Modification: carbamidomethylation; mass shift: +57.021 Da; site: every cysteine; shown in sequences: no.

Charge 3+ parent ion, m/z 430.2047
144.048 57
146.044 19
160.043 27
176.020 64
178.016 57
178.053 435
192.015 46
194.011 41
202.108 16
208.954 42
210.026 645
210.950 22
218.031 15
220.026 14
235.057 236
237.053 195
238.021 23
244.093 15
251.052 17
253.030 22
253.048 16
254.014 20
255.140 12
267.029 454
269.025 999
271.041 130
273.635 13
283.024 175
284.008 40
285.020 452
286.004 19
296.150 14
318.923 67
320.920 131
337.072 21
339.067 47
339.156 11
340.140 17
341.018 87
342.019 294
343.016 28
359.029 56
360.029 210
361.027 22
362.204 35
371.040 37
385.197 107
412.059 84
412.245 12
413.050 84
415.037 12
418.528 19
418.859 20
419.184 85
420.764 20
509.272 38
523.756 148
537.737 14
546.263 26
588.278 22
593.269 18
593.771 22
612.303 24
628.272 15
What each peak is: no ion series assigned
Sequence: no reliable match
Precursor neutral mass: 1287.592 Da

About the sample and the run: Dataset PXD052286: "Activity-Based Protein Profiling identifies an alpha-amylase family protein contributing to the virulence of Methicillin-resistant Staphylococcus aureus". Biological source: Staphylococcus aureus. Live cells labelled with biotinylated probes (2 µM) or DMSO, lysed in RIPA, streptavidin enrichment, on-bead trypsin digestion, C18 cleanup; nanoLC C18 60 min gradient, Orbitrap Exploris 480 DDA Top20; Proteome Discoverer 2.5. The sample: strain: USA300 JE2; material: cells; medium: tryptic soy agar with 100 mM MgCl2; time: 24 h growth; extract: streptavidin enrichment of probe-labelled proteins. The enzyme used for digestion was trypsin. Frag. method: CID.